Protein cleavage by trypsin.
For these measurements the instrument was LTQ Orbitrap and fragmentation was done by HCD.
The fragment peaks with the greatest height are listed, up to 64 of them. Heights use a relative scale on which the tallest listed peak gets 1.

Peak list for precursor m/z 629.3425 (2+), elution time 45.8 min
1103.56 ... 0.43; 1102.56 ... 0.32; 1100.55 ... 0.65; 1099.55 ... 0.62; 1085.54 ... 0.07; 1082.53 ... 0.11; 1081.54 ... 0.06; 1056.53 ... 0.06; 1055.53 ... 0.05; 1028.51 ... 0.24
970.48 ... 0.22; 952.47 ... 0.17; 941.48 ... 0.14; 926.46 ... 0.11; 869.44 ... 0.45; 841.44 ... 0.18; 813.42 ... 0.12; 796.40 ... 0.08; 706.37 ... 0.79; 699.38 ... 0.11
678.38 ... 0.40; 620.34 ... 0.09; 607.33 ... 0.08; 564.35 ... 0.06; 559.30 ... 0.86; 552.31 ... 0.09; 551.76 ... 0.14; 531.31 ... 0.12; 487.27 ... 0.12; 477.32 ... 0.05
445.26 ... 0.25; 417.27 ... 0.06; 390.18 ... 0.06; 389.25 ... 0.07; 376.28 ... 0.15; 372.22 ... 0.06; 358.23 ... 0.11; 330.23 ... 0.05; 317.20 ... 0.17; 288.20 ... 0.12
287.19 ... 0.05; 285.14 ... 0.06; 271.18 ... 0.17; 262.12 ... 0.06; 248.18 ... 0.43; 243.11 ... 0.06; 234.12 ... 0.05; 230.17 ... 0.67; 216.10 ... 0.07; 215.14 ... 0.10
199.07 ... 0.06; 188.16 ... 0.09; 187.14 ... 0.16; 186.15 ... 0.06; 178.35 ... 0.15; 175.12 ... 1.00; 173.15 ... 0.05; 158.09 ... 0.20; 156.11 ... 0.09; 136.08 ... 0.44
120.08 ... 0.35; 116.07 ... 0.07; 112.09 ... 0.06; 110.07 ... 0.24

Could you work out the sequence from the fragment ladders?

The precursor m/z of 629.3425 at charge 2+ translates to a neutral mass of 1256.670 Da.

Series: y; read from: C-terminus; start: water plus a proton (19.018):
y1 175.12: +156.10 = R
y2 288.20: +113.08 = L/I
y3 389.25: +101.05 = T
y4 552.31: +163.06 = Y
y5 699.38: +147.07 = F
y6 813.42: +114.04 = N
y7 941.48: +128.06 = Q
MH+ exceeds the last y ion by 316.20, corresponding to S with the terminal +229.16

We read the b series from the N-terminus, starting from a proton (1.007):
b1 317.20: +316.19 = S with the terminal +229.16
b2 445.26: +128.06 = Q
b3 559.30: +114.04 = N
b4 706.37: +147.07 = F
b5 869.44: +163.07 = Y
b6 970.48: +101.04 = T
Subtract the last b ion from the whole peptide (MH+, less water): 269.19 = possibly L/I + R

This spectrum was matched to [TMT6plex]-SQNFYTLR, which has a computed mass of 1256.672 Da. The masses do not tell L from I, so that choice is not read from the ladders.

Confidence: almost certain, 99%
Marked peaks:
mz,ion
112.09,immonium R-NH3
120.08,immonium F
136.08,immonium Y
158.09,y1-NH3
175.12,y1
187.14,int(TL-CO)
215.14,int(TL)
230.17,tag ion
234.12,int(NF-CO)
243.11,int(QN)
262.12,int(NF)
271.18,y2-NH3
288.20,y2
317.20,b1
372.22,y3-NH3
389.25,y3
390.18,int(QNF)
417.27,a2
445.26,b2
531.31,a3
552.31,y4
559.30,b3
620.34,p-H2O++
678.38,a4
699.38,y5
706.37,b4
796.40,y6-NH3
813.42,y6
841.44,a5
869.44,b5
941.48,y7
952.47,b6-H2O
970.48,b6